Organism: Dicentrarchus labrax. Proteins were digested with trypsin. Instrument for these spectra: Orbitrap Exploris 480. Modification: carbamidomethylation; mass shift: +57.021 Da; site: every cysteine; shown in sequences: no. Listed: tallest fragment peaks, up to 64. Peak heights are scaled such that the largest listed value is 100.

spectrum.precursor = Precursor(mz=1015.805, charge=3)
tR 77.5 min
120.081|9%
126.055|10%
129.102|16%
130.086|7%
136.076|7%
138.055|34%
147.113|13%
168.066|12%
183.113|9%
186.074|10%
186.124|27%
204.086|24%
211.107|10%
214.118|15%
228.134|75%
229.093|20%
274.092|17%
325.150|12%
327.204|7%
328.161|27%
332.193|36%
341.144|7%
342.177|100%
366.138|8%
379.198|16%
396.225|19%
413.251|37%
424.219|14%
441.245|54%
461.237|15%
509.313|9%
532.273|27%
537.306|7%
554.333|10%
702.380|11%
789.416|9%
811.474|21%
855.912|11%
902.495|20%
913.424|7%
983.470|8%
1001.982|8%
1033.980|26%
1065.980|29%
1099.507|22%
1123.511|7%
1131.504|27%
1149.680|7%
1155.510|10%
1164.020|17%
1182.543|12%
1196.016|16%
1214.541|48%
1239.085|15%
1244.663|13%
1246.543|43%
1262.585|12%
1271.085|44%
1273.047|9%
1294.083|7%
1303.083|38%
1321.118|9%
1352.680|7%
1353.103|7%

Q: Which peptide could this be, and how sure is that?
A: LNNVLTEMGM(ox)TDM(ox)FGDRADLSGIAEGQK
Posterior probability: 0.90
Competing matches: LNNVLTEM(ox)GMTDM(ox)FGDRADLSGIAEGQK, probability 0.05
Same sequence; the site is what is uncertain.

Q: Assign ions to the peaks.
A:
| m/z | ion |
|---|---|
| 147.113 | y1 |
| 332.193 | y3 |
| 461.237 | y4 |
| 532.273 | y5 |
| 702.380 | y7 |
| 789.416 | y8 |
| 902.495 | y9 |
| 1244.663 | y12 |
| 855.912 | y16²⁺ |
| 913.424 | y17²⁺ |
| 1065.980 | y20²⁺ |
| 1131.504 | y21²⁺ |
| 1196.016 | y22²⁺ |
| 1246.543 | y23²⁺ |
| 1303.083 | y24²⁺ |
| 228.134 | b2 |
| 342.177 | b3 |
| 441.245 | b4 |
| 554.333 | b5 |
| 129.102 | y1-H2O |
| 130.086 | y1-NH3 |
| 1033.980 | y20-CH4SO²⁺ |
| 1164.020 | y22-CH4SO²⁺ |
| 1214.541 | y23-CH4SO²⁺ |
| 1271.085 | y24-CH4SO²⁺ |
| 1294.083 | y24-H2O²⁺ |
| 211.107 | b2-NH3 |
| 325.150 | b3-NH3 |
| 424.219 | b4-NH3 |
| 537.306 | b5-NH3 |
| 413.251 | a4 |
| 186.124 | int(NV-CO) |
| 214.118 | int(NV) |
| 229.093 | int(NN) |
| 327.204 | int(NVL) |
| 328.161 | int(NNV) |
| 120.081 | immonium F |

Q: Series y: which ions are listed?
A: y1, y3, y4, y5, y7, y8, y9, y12, y16, y17, y20, y21, y22, y23 and y24.

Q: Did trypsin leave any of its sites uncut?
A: 1 found, after R17.

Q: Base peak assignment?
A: Identity of m/z 342.177: b3 - the first 3 residues (LNN), charge 1+.

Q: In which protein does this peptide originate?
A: Thyroxine-binding globulin (LOC127375470, A0A8P4KNY5), residues 319 to 346.